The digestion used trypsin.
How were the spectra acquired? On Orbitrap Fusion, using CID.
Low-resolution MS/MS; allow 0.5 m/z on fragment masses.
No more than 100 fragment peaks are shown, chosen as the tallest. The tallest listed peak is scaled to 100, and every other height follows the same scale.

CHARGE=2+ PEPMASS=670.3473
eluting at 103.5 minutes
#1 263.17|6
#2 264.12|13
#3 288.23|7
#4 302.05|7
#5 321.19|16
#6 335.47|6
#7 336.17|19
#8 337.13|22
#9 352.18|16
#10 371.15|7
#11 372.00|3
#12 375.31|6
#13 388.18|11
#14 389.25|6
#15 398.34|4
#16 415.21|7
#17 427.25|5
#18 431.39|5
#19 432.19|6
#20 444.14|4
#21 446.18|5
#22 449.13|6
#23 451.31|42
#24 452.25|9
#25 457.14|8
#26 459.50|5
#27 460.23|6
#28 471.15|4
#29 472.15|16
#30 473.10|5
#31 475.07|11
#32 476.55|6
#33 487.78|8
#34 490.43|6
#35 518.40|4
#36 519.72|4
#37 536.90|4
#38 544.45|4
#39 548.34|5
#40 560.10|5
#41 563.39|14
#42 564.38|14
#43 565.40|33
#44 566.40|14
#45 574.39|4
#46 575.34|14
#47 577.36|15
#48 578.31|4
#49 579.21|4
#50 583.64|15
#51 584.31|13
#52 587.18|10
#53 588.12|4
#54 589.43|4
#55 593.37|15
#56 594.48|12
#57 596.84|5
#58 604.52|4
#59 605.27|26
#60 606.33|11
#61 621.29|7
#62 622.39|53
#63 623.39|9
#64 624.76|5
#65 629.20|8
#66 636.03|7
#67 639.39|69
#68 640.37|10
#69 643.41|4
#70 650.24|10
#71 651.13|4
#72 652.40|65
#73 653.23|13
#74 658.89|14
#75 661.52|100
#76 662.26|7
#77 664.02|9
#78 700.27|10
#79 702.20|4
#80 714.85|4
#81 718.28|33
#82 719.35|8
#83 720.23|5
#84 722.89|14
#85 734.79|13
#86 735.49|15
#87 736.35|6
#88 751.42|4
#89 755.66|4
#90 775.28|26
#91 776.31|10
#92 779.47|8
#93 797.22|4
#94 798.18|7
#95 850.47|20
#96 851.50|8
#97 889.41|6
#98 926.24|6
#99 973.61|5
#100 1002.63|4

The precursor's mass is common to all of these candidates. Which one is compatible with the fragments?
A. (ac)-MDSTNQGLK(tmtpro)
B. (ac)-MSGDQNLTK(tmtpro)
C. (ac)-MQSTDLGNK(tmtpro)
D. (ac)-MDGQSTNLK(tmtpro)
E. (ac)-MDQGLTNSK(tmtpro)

(ac)-MQSTDLGNK(tmtpro) (C). The matched b and y ions number 9 for A, 4 for B, 15 for C, 7 for D and 5 for E.

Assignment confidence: 99%
Peaks accounted for:
b2: 302.05
b3-H2O: 371.15
y1: 451.31
y1 isotope: 452.25
b4-H2O: 472.15
y2-NH3: 548.34
y2: 565.40
y2 isotope: 566.40
b5-H2O: 587.18
b5: 605.27
b5 isotope: 606.33
y3: 622.39
y3 isotope: 623.39
precursor-H2O++: 661.52
b6-H2O: 700.27
b6: 718.28
b6 isotope: 719.35
y4: 735.49
y4 isotope: 736.35
b7: 775.28
b7 isotope: 776.31
y5: 850.47
y5 isotope: 851.50
b8: 889.41